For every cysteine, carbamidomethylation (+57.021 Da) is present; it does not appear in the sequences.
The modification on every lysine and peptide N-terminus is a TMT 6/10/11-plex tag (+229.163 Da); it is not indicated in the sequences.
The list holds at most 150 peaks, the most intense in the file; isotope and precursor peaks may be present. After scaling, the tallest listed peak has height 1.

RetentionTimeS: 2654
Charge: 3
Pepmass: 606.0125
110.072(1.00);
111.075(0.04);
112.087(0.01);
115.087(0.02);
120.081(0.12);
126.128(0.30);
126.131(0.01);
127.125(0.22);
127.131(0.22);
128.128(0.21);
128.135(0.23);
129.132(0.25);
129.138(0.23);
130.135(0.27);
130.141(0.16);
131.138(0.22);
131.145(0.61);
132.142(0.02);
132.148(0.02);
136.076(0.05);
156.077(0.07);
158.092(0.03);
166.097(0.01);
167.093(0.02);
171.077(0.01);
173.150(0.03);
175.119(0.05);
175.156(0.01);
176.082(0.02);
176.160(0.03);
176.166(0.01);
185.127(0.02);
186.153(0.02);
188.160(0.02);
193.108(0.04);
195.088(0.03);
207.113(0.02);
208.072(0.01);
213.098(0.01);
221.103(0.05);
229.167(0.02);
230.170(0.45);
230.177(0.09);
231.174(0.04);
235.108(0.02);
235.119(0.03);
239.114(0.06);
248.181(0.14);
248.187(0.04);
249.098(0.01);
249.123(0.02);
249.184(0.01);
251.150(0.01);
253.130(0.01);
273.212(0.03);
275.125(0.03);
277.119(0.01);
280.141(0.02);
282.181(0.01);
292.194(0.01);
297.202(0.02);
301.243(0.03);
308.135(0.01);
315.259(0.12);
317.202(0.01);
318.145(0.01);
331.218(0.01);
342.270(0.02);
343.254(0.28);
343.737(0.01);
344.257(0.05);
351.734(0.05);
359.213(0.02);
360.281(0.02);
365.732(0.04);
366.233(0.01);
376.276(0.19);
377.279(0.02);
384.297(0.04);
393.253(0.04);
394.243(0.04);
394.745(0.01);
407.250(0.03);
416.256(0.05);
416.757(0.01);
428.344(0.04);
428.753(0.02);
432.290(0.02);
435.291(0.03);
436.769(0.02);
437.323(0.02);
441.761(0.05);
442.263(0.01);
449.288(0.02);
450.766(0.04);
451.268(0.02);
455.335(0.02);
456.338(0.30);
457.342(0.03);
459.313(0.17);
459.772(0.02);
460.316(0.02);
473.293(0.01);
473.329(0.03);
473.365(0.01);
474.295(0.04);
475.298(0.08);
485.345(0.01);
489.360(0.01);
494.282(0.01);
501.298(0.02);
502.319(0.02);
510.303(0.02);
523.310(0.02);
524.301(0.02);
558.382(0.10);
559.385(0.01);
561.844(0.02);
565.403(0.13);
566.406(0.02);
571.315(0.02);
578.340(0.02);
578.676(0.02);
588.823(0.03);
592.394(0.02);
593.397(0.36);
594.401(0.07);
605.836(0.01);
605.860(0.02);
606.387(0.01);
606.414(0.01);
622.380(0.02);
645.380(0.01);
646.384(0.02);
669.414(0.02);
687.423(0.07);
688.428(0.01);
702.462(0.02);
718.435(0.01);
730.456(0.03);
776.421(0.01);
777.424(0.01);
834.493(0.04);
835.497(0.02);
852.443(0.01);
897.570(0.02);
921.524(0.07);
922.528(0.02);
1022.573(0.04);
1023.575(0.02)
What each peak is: 110.072 [H immonium], 131.145 [reporter], 230.170 [tag ion], 593.397 [b3], 456.338 [b2], 126.128 [reporter], 343.254 [b1], 130.135 [reporter], 129.132 [reporter], 129.138 [reporter], 128.135 [reporter], 127.131 [reporter], 127.125 [reporter], 131.138 [reporter], 128.128 [reporter], 376.276 [y1], 459.313 [y2-CH4SO], 130.141 [reporter], 565.403 [a3], 120.081 [F immonium], 315.259 [a1], 558.382 [y3-CH4SO], 921.524 [y6-CH4SO], 687.423 [y4-CH4SO], 594.401 [b3 isotope], 239.114 [internal HT], 416.256 [b5++], 344.257 [b1 isotope], 221.103 [internal HT-H2O], 428.344 [a2], 365.732 [b4++], 1022.573 [y7-CH4SO], 834.493 [y5-CH4SO], 231.174 [tag ion isotope], 111.075 [H immonium isotope], 450.766 [b6-H2O++], 457.342 [b2 isotope], 588.823 [b8-H2O++], 407.250 [b5-H2O++], 730.456 [b4], 275.125 [internal HH], 523.310 [y2], 377.279 [y1 isotope], 922.528 [y6-CH4SO isotope], 524.301 [b7-H2O++], 297.202 [b3++], 459.772 [b6++], 207.113 [internal SF-CO], 235.108 [internal SF], 702.462 [a4], 460.316 [y2-CH4SO isotope], 451.268 [b6-H2O++ isotope], 566.406 [a3 isotope], 835.497 [y5-CH4SO isotope], 622.380 [y3], 132.148 [reporter isotope], 249.123 [internal FE-CO], 132.142 [reporter isotope], 1023.575 [y7-CH4SO isotope], 277.119 [internal FE], 251.150 [internal IH], 366.233 [b4++ isotope], 126.131 [reporter], 559.385 [y3-CH4SO isotope], 416.757 [b5++ isotope], 688.428 [y4-CH4SO isotope]
Peptide call: IIHHTSFEVM(ox)K (firm)
Elemental formula: C77[13C]8H136N18[15N]2O21S | Calculated mass: 1815.0119 Da | Mass error: +2.1 ppm | Cleavages seen: 9 of 10 | Source protein: Sulfotransferase 1B1 (SULT1B1, O43704) | Neutral mass: 1815.016 Da

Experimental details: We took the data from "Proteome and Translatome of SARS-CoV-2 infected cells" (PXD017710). Species sampled: Homo sapiens. Sample details: run type: fraction series; material: cells; fraction: 8. Enzyme used for proteolysis: trypsin. Which instrument and fragmentation? Q Exactive HF and HCD.